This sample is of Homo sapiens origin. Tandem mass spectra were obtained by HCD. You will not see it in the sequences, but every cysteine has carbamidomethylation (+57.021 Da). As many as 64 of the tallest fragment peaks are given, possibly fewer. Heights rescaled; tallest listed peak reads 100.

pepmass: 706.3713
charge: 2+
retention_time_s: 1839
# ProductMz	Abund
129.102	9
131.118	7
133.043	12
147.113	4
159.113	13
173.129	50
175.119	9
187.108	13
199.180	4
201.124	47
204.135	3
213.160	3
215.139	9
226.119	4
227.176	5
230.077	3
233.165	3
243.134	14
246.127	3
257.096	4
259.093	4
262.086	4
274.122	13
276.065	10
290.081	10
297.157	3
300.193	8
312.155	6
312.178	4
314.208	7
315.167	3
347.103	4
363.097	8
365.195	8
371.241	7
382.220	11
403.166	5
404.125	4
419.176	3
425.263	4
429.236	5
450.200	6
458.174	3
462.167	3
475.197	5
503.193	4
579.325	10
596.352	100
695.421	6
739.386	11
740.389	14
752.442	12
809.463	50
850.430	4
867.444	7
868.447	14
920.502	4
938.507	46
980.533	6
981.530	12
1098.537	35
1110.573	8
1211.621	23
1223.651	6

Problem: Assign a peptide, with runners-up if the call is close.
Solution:
1. TVLCEGGVPQRPV, 0.99

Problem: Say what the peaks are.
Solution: 133.043 [C(cam) immonium]; 173.129 [a2]; 201.124 [b2]; 213.160 [internal VL]; 215.139 [y2]; 226.119 [internal PQ]; 246.127 [internal LC-CO]; 262.086 [internal CE-CO]; 274.122 [internal LC]; 290.081 [internal CE]; 314.208 [b3]; 347.103 [internal CEG]; 371.241 [y3]; 382.220 [internal PQR]; 403.166 [internal LCE]; 404.125 [internal CEGG]; 579.325 [y5-NH3]; 596.352 [y5]; 695.421 [y6]; 752.442 [y7]; 809.463 [y8]; 920.502 [y9-H2O]; 938.507 [y9]; 1098.537 [y10]; 1211.621 [y11]

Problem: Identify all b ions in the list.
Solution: b2 and b3.

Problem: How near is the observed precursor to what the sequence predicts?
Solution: Using the theoretical m/z of 706.3717, one obtains an error of -0.6 ppm.

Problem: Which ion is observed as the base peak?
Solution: Ion: y5. m/z: 596.352. Corresponds to the last 5 residues (PQRPV), charge 1+.